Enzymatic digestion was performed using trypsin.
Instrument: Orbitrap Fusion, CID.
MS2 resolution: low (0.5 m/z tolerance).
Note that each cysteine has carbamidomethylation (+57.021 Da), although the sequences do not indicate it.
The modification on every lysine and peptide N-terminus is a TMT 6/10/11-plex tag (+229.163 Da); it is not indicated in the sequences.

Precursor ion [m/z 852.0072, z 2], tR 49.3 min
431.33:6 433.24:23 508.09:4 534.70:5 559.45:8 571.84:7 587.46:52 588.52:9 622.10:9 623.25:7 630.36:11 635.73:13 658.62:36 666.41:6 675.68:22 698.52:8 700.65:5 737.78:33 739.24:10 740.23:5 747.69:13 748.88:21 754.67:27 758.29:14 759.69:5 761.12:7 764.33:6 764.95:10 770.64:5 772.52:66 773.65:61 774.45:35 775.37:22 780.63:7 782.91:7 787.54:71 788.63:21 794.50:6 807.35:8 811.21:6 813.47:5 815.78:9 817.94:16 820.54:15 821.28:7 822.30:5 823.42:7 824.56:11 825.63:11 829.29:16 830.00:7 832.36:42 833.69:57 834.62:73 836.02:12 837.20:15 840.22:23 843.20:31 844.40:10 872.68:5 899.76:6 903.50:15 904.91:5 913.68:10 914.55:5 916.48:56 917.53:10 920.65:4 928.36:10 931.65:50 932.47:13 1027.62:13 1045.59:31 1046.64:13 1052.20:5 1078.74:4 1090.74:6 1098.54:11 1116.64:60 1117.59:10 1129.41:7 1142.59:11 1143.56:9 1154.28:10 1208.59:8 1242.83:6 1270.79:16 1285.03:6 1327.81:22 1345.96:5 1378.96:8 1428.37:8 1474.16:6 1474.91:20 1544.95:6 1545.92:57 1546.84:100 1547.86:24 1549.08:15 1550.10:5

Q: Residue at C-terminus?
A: K = lysine.

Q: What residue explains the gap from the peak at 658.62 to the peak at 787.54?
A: The residue matching the gap of 128.92 is glutamate (E), residue mass 129.04.

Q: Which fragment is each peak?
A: 433.24 y2+; 559.45 a1+; 587.46 b1+; 588.52 b1+ isotope; 658.62 b2+; 759.69 a3+; 770.64 b3-NH3+; 772.52 y5+; 787.54 b3+; 788.63 b3+ isotope; 843.20 precursor-H2O++; 913.68 b5-H2O+; 916.48 y7+; 917.53 y7+ isotope; 931.65 b5+; 932.47 b5+ isotope; 1027.62 y8-H2O+; 1045.59 y8+; 1046.64 y8+ isotope; 1116.64 y9+; 1117.59 y9+ isotope; 1142.59 b7+; 1143.56 b7+ isotope; 1242.83 a8+; 1270.79 b8+; 1327.81 b9+

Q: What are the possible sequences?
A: KAEGSPNQGK
Confidence: confident

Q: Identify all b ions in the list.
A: b1, b2, b3, b5, b7, b8 and b9.

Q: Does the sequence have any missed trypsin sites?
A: 1 skipped, after K1.